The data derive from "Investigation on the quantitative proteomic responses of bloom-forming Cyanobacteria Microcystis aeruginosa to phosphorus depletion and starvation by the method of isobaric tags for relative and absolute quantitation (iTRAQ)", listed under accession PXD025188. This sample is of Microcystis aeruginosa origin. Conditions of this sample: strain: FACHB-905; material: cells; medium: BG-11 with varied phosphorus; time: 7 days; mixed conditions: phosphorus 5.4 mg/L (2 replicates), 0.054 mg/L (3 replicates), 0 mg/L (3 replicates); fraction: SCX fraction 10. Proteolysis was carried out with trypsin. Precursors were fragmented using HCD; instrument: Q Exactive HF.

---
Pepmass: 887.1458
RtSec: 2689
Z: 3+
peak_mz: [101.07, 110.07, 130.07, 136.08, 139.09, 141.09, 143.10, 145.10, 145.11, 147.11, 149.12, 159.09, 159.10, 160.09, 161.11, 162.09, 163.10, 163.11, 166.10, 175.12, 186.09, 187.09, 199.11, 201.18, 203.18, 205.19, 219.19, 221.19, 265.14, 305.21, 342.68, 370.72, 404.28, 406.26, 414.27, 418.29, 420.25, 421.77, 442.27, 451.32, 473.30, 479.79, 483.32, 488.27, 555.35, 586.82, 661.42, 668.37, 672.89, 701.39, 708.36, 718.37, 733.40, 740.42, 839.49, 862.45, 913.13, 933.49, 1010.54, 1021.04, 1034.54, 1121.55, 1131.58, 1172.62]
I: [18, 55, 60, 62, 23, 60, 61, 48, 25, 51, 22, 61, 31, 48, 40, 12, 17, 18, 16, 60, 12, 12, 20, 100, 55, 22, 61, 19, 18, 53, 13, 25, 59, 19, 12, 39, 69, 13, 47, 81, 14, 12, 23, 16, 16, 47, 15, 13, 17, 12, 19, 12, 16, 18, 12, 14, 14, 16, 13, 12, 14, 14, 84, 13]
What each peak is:
y1 175.12
y6 733.40
y7 862.45
y8 933.49
y9 1034.54
y10 1131.58
b1 442.27
b2 555.35
b4 740.42
b4^2 370.72
b5 839.49
b5^2 420.25
b8 1172.62
b8^2 586.82
b10^2 708.36
a1 414.27
immonium Q 101.07
immonium H 110.07
immonium W 159.09
tag ion 305.21
Best match: (+304.21)-HLGQVFADWGLPTAEC(+57.02)ITAIR
Match confidence: 0.90
Mods: an iTRAQ 8-plex tag on the N-terminus and carbamidomethylation on C16; Elemental formula: C113[13C]7H187N32[15N]O33S; Theoretical neutral mass: 2658.3895 Da; Precursor error: +9.8 ppm; Share of listed intensity explained: 34%; Backbone bonds with an ion: 12 of 20; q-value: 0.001; Organism: Microcystis aeruginosa; Order not shown by the fragments: G3-Q4, F6-D8, W9-G10, C16-I20